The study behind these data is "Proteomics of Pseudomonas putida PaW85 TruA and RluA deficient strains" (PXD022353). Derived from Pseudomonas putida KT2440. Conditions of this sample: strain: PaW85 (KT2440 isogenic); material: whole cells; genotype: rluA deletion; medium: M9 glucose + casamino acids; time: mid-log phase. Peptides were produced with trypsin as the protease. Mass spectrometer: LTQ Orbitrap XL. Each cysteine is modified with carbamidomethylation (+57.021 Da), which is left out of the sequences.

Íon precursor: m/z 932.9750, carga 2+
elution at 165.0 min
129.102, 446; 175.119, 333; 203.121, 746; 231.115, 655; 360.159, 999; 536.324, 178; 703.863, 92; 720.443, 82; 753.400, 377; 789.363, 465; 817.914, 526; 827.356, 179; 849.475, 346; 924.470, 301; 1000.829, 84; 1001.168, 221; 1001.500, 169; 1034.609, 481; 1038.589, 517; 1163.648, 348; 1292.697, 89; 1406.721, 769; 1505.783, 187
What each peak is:
175.119 y1
536.324 y4
720.443 y6
849.475 y7
1034.609 y9
1163.648 y10
1292.697 y11
1406.721 y12
703.863 y12++
1505.783 y13
753.400 y13++
817.914 y14++
231.115 b2
360.159 b3
203.121 a2
924.470 prec-NH3++
Candidate peptides:
* MVEVNEEGKEALTLFR (firm)
Chemical formula: C81H133N21O27S; Monoisotopic mass: 1863.9400 Da; Backbone bonds with an ion: 10 of 15; Protein's organism: Pseudomonas putida; Measured neutral mass: 1863.935 Da; Order not shown by the fragments: M1-V2, G8-K9, A11-L12, T13-F15